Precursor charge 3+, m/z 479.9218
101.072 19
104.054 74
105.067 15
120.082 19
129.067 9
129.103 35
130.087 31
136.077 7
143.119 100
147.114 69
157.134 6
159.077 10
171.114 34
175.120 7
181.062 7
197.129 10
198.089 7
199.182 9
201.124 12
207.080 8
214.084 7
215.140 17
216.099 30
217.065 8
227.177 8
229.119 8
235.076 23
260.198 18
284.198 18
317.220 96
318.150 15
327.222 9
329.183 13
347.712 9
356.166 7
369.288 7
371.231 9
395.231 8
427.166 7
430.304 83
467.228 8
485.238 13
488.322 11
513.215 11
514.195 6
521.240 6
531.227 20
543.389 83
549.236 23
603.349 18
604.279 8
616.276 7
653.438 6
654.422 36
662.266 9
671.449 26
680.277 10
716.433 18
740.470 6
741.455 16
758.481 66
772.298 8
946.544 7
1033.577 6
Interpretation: GLM(+15.99)SSGMSQLIGLK
Conf.: 0.99
Other candidates: -
PTMs: oxidation on M3; Elemental formula: C60H108N16O20S2; Precursor error: +4.8 ppm; Source protein: Plakophilin-1 (PKP1, Q13835); Residues: 580-593; Protein's organism: Homo sapiens; Neutral mass: 1436.744 Da; Order taken from the database: G1-L2
What each peak is:
m/z 101.072: imm. Q
m/z 104.054: imm. M
m/z 129.103: y1-H2O+
m/z 130.087: y1-NH3+
m/z 143.119: a2+
m/z 147.114: y1+
m/z 171.114: b2+
m/z 198.089: internal SQ-H2O
m/z 199.182: internal LI-CO
m/z 207.080: internal M(+15.99)S-CO
m/z 216.099: internal SQ
m/z 217.065: internal M(+15.99)S-H2O
m/z 227.177: internal LI
m/z 235.076: internal M(+15.99)S
m/z 260.198: y2+
m/z 284.198: internal LIG
m/z 317.220: y3+
m/z 318.150: b3+
m/z 329.183: internal SQL
m/z 371.231: y7-NH3++
m/z 430.304: y4+
m/z 485.238: b6-CH4SO+
m/z 521.240: a6+
m/z 531.227: b6-H2O+
m/z 543.389: y5+
m/z 549.236: b6+
m/z 616.276: b7-CH4SO+
m/z 654.422: y6-NH3+
m/z 662.266: b7-H2O+
m/z 671.449: y6+
m/z 680.277: b7+
m/z 740.470: y7-H2O+
m/z 741.455: y7-NH3+
m/z 758.481: y7+
m/z 946.544: y9+
m/z 1033.577: y10+

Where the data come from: Sample origin: Homo sapiens. Sample details: material: saliva; clinical group: healthy; fraction: 6. The protein sample was treated with trypsin for digestion. The peptide ions were fragmented by HCD.